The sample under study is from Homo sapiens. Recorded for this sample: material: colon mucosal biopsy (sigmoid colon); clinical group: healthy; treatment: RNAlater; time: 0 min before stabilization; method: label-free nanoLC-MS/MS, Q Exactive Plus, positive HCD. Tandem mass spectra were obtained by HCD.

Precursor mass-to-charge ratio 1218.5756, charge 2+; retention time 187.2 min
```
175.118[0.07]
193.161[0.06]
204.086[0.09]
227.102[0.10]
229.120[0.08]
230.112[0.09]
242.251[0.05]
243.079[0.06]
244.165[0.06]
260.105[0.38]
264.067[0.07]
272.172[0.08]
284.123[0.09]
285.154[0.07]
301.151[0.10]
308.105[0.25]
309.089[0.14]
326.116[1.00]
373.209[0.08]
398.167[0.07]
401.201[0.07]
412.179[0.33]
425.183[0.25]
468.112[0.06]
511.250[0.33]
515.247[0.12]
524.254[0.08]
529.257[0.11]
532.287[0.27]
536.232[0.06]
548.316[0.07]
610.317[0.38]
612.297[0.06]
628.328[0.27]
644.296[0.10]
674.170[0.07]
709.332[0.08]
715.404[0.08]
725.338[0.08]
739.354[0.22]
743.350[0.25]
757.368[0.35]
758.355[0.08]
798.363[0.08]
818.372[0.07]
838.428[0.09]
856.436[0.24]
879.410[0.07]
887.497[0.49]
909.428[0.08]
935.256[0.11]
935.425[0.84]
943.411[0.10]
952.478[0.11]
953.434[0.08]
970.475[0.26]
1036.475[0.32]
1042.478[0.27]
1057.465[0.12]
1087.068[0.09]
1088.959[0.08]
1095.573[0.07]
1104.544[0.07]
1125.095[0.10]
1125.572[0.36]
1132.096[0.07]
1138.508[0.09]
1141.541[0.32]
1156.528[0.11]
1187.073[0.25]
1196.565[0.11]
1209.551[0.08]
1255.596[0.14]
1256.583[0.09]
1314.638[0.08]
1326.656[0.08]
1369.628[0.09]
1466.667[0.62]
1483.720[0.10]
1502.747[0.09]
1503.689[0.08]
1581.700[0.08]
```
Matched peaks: 227.102 [internal PE], 229.120 [b2], 230.112 [internal TQ], 260.105 [internal VC(+57.02)], 284.123 [internal PEG], 285.154 [internal GQV], 301.151 [internal ATQ], 308.105 [y2-H2O], 326.116 [y2], 373.209 [a4], 401.201 [b4], 412.179 [internal PEGQ], 425.183 [y3], 511.250 [b5-H2O], 524.254 [y4], 529.257 [b5], 610.317 [b6-H2O], 628.328 [b6], 709.332 [y6], 739.354 [b7-H2O], 757.368 [b7], 838.428 [b8-H2O], 856.436 [b8], 935.425 [y8], 952.478 [b9-H2O], 970.475 [b9], 1036.475 [y9], 1209.551 [precursor-H2O²⁺], 1466.667 [y13], 1483.720 [b14-H2O]
Best candidate: IDATQVEVNPFGETPEGQVVC(+57.02)F [very high]
Modifications: carbamidomethylation on C21
Chemical formula: C107H162N26O37S
Monoisotopic mass: 2435.1315 Da
Protein's organism: Homo sapiens
Measured neutral mass: 2435.137 Da